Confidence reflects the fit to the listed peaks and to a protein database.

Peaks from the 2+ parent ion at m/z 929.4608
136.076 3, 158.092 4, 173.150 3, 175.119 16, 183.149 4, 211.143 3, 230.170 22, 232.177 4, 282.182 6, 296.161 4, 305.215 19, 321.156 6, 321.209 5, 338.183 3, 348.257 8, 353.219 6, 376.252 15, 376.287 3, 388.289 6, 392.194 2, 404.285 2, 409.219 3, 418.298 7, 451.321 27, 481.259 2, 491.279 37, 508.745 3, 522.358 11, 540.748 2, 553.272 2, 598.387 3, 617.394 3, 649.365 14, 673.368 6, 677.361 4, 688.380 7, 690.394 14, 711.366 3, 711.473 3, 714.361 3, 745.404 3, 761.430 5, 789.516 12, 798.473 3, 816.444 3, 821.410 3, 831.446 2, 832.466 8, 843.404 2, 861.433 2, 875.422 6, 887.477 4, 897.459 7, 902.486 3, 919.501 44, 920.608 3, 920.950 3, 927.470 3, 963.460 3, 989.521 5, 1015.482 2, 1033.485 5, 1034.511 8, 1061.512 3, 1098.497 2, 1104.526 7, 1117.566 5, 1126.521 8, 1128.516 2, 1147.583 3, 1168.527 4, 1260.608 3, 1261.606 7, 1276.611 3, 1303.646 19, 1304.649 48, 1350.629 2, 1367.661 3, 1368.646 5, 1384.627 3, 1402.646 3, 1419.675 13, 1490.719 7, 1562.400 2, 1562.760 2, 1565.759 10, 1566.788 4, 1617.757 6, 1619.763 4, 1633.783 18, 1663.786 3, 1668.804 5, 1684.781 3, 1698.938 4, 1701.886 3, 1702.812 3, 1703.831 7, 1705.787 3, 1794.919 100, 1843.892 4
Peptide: [TMTpro]-ADWM[Oxidation]DSAAPLAAYR (prob. 0.99)
Mods: a TMTpro tag on the N-terminus and oxidation on M4
Monoisotopic mass: 1856.9052 Da
Precursor error: +1.0 ppm
Matched intensity: 36%
Backbone bonds with an ion: 10 of 13
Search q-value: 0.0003
Species: Mus musculus
Fragment matches: 919.501 y9 | 491.279 b2 | 305.215 tag ion | 1303.646 y12-CH4SO | 175.119 y1 | 376.252 b1 | 649.365 a3 | 690.394 y6 | 348.257 a1 | 832.466 y8 | 897.459 precursor-CH4SO²⁺ | 1104.526 b8-CH4SO | 673.368 y6-NH3 | 353.219 AAPL internal | 875.422 b5-CH4SO | 321.156 y2-NH3 | 282.182 APL internal | 1117.566 y11-CH4SO | 1033.485 b7-CH4SO | 761.430 y7 | 1168.527 b8 | 677.361 b3 | 158.092 y1-NH3 | 920.950 precursor-NH3²⁺ | 409.219 y3 | 136.076 imm. Y | 338.183 y2 | 392.194 y3-NH3

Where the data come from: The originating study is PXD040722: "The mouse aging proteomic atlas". The sample was prepared from Mus musculus. Sample details: strain: C57BL/6J; genotype: wild type; mixed in run: ages 6, 15, 24 and 30 months. Cleaved with trypsin. The measurements were made on Orbitrap Fusion Lumos.